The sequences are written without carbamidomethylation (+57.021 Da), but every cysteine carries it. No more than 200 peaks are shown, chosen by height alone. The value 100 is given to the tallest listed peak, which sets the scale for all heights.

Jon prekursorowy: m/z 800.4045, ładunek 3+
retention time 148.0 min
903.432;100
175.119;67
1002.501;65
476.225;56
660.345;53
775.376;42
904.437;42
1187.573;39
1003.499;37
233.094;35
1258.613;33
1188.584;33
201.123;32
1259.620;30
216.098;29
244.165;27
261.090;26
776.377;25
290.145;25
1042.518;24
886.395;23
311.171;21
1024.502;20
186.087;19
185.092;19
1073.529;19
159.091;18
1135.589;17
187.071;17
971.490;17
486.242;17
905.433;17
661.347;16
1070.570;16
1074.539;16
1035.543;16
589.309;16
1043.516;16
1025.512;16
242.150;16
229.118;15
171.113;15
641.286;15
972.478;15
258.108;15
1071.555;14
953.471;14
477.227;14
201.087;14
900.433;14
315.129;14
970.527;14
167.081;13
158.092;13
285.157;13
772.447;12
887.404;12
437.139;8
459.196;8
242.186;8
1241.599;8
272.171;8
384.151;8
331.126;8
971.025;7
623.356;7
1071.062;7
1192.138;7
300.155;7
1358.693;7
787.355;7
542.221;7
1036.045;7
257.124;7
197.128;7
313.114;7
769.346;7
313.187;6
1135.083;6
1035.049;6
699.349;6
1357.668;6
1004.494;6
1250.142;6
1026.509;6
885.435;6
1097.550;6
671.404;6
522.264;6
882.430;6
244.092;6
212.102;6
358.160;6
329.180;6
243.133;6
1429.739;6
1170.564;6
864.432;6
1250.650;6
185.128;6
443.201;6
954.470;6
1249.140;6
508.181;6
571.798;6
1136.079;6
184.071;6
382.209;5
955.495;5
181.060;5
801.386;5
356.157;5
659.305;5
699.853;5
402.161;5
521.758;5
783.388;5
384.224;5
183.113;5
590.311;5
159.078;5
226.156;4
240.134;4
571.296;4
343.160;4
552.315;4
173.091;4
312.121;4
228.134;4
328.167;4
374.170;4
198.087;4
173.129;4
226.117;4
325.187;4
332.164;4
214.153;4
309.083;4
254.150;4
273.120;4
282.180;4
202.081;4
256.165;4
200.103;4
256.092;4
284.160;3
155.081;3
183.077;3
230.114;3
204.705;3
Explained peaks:
175.119 y1
290.145 y2
476.225 y3
589.309 y4
660.345 y5
775.376 y6
903.432 y7
1002.501 y8
1073.529 y9
1187.573 y10
1258.613 y11
1357.668 y12
1035.049 y21++
202.081 b3
331.126 b4
402.161 b5
659.305 b8
787.355 b10
900.433 b11
971.490 b12
1042.518 b13
158.092 y1-NH3
273.120 y2-NH3
459.196 y3-NH3
571.296 y4-H2O
885.435 y7-H2O
886.395 y7-NH3
1170.564 y10-NH3
1241.599 y11-NH3
184.071 b3-H2O
313.114 b4-H2O
384.151 b5-H2O
542.221 b7-H2O
641.286 b8-H2O
769.346 b10-H2O
882.430 b11-H2O
953.471 b12-H2O
1024.502 b13-H2O
374.170 a5
159.078 GT internal
171.113 AV internal
173.091 EA-CO internal
173.129 TV-CO internal
183.077 EA-H2O internal
183.113 TV-H2O internal
185.128 AL internal
186.087 AN internal
187.071 GE internal
201.087 EA internal
201.123 TV internal
212.102 AGT-H2O internal
216.098 QD-CO internal
228.134 VQ internal
230.114 AGT internal
242.150 GAL internal
244.092 QD internal
256.165 ALA internal
257.124 ANA internal
258.108 GEA internal
285.157 VAN internal
300.155 DAI internal
313.187 GALA internal
315.129 QDA internal
329.180 AGTV internal
343.160 VQD internal
159.091 imm(W)
477.227 y3 isotope
590.311 y4 isotope
661.347 y5 isotope
776.377 y6 isotope
887.404 y7-NH3 isotope
904.437 y7 isotope
905.433 y7 2nd isotope
954.470 b12-H2O isotope
1003.499 y8 isotope
1004.494 y8 2nd isotope
1025.512 b13-H2O isotope
1026.509 b13-H2O 2nd isotope
1043.516 b13 isotope
1074.539 y9 isotope
1188.584 y10 isotope
1259.620 y11 isotope
Suggested sequence: GSGEAGTVGALAAVANAVQDAIWDR
Confidence: very high
Other candidates: n/a
Elemental formula: C102H163N31O36
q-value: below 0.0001
Taxon: Ruegeria pomeroyi
Observed mass: 2398.192 Da
Order taken from the database: G1-G3, G6-V8, G9-A10

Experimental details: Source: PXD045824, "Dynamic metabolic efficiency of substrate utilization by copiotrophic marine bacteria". The study covers Alteromonas macleodii and Ruegeria pomeroyi DSS-3. Experimental condition: strain: DSS-3; material: cells; medium: acetate. Cleavage enzyme: trypsin. Run on Orbitrap Fusion.